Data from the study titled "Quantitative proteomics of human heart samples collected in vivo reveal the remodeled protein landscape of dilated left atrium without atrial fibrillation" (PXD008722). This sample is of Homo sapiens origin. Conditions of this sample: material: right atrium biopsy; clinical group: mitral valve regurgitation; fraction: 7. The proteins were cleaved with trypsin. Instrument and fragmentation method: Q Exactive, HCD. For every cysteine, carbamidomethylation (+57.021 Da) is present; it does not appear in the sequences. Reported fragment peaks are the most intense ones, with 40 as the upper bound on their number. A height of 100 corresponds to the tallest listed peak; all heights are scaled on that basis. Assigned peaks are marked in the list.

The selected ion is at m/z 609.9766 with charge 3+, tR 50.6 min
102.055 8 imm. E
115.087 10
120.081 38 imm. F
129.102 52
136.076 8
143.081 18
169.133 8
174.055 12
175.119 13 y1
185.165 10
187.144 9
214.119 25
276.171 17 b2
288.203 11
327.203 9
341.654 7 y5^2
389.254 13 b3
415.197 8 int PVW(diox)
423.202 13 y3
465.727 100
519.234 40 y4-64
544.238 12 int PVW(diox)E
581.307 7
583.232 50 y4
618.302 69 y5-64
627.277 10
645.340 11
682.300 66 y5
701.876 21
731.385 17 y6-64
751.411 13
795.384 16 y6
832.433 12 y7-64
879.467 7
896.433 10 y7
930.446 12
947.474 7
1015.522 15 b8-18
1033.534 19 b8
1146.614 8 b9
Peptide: FKLPVW(diox)ETIVCTM(ox)R
Assignment confidence: 85%
Modified residues: dioxidation on W6 and oxidation on M13
Precursor mass error: +1.1 ppm
From protein: AH receptor-interacting protein (AIP, O00170)
Location: 68-81
Taxon: Homo sapiens
Observed mass: 1826.908 Da
Order not fixed by the main ion series: F1-K2, P4-E7, T12-M13